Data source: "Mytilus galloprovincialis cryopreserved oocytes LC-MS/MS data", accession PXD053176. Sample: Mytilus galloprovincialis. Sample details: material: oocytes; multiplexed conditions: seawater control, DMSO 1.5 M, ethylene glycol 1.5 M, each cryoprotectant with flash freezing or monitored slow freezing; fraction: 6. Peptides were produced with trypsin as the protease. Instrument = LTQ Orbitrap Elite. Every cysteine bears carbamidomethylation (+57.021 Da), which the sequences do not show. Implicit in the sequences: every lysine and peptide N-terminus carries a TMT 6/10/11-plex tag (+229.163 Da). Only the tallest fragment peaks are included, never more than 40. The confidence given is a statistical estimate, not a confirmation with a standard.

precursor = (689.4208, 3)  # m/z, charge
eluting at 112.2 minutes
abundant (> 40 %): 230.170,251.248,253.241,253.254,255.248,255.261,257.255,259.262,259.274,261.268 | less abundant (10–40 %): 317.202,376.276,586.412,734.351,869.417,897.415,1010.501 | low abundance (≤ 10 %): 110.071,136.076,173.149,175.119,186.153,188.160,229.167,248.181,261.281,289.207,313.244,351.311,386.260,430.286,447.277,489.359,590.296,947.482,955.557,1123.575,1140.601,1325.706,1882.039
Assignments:
136.076  Y immonium
230.170  tag ion
289.207  a1
317.202  b1
376.276  y1
447.277  a3
489.359  y2
586.412  y3
590.296  b4
734.351  b6
869.417  a7
897.415  b7
1010.501  b8
1123.575  b9
Ranking: {"SSADSGYILKPLK": "99%"}
Mods: only the fixed ones; Matched intensity: 27%; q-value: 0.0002; From protein: RING-type E3 ubiquitin transferase (MGAL_10B059328, A0A8B6DZG3); Protein positions: 220-232